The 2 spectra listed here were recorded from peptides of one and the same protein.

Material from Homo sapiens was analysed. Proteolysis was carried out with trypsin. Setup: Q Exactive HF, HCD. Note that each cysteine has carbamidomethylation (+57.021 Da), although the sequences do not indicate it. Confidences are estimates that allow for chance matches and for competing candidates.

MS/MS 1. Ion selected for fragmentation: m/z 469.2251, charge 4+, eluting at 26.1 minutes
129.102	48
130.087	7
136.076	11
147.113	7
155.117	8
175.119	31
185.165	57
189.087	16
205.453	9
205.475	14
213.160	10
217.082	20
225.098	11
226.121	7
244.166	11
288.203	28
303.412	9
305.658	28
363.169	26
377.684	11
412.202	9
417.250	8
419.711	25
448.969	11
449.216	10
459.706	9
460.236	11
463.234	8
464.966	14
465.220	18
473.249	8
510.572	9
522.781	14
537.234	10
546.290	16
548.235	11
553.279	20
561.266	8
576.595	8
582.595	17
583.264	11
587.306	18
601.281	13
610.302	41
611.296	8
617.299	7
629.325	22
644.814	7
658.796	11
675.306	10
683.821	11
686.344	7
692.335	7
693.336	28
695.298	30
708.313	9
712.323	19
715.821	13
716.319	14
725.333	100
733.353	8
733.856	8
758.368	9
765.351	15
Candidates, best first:
* KSEVNDKNHEM[Oxidation]EEIR | 99%
Peak annotations: 175.119 -> y1, 288.203 -> y2, 417.250 -> y3, 449.216 -> b8-H2O²⁺, 464.966 -> prec-NH3⁴⁺, 465.220 -> prec-NH3⁴⁺+i, 510.572 -> y12³⁺, 537.234 -> y8²⁺, 546.290 -> y4, 582.595 -> y14³⁺, 601.281 -> y9²⁺, 629.325 -> y5-CH4SO, 658.796 -> y10²⁺, 675.306 -> y5-H2O, 683.821 -> y11-CH4SO²⁺, 693.336 -> y5, 715.821 -> y11²⁺, 716.319 -> y11²⁺+i, 733.353 -> y12-CH4SO²⁺, 733.856 -> y12-CH4SO²⁺+i, 758.368 -> y6-CH4SO, 765.351 -> y12²⁺

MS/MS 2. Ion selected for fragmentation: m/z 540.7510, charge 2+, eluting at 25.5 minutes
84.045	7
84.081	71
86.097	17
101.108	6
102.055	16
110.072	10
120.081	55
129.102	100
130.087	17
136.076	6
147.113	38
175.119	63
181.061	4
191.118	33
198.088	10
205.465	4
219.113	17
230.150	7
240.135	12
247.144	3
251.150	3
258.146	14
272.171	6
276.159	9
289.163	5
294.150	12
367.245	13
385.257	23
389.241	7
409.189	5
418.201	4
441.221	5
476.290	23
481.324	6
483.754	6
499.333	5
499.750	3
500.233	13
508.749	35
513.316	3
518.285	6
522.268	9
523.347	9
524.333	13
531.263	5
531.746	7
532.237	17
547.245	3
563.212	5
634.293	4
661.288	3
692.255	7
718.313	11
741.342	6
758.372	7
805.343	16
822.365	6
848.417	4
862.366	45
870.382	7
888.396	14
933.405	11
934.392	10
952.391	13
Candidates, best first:
* KGDM[Oxidation]DELEK | 99%
Peak annotations: 84.045 -> E-H2O immonium, 84.081 -> K-NH3 immonium, 86.097 -> L/I immonium, 101.108 -> a1, 102.055 -> E immonium, 129.102 -> y1-H2O, 130.087 -> y1-NH3, 147.113 -> y1, 258.146 -> y2-H2O, 276.159 -> y2, 389.241 -> y3, 508.749 -> prec-CH4SO²⁺, 518.285 -> y4, 531.746 -> prec-H2O²⁺, 532.237 -> prec-NH3²⁺, 563.212 -> b5, 692.255 -> b6, 741.342 -> b7-CH4SO, 805.343 -> b7, 870.382 -> b8-CH4SO, 888.396 -> y8-CH4SO, 934.392 -> b8, 952.391 -> y8

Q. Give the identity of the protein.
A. Structural maintenance of chromosomes protein 1A (SMC1A, Q14683).

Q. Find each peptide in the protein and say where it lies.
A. KGDMDELEK (330-338), KSEVNDKNHEMEEIR (881-895).

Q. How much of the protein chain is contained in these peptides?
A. Coverage: 24 of 1233 residues, 2%.